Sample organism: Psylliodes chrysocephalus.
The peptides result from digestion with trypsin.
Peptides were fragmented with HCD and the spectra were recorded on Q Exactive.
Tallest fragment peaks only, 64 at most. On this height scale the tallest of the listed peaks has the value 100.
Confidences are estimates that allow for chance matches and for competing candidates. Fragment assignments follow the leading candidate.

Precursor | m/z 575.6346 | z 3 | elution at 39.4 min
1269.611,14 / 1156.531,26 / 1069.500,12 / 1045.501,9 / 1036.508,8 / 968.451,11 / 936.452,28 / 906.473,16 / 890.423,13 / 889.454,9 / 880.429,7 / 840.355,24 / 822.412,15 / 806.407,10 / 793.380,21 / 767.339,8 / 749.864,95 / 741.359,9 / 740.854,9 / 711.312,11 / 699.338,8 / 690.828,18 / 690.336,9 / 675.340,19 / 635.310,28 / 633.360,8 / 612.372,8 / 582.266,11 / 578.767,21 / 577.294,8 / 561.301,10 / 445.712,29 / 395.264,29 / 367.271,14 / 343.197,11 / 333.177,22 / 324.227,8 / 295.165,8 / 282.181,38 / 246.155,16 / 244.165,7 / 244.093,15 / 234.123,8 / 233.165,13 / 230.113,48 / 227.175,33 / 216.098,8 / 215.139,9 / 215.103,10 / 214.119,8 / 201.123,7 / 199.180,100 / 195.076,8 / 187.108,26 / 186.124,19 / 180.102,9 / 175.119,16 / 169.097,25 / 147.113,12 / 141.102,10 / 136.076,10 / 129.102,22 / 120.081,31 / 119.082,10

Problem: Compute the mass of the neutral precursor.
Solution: (m/z − 1.00728) × 3 = 1723.882 Da.

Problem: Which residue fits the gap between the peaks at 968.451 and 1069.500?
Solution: Gap 101.049: threonine (T), residue mass 101.048.

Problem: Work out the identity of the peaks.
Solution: y1 = 175.119; y4 = 582.266; y5 = 711.312; y6 = 840.355; y7 = 968.451; y8 = 1069.500; y9 = 1156.531; y9(2+) = 578.767; y10 = 1269.611; y10(2+) = 635.310; y11(2+) = 699.338; y12(2+) = 749.864; y13(2+) = 806.407; b2 = 227.175; y11-18(2+) = 690.336; y11-17(2+) = 690.828; y12-18(2+) = 740.854; a2 = 199.180; int(LS) = 201.123; int(IT) = 215.139; int(TQ) = 230.113; int(ITQ) = 343.197; imm. F = 120.081; y12-18(2+) iso1 = 741.359

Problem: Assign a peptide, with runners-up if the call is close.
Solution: LITQLSTKEEEMFR [confident]
Probably co-isolated: DVNFNSLDAR [z=2] - b2 = 215.103; y2 = 246.155; y5 = 561.301; y6 = 675.340; y7 = 822.412; y8 = 936.452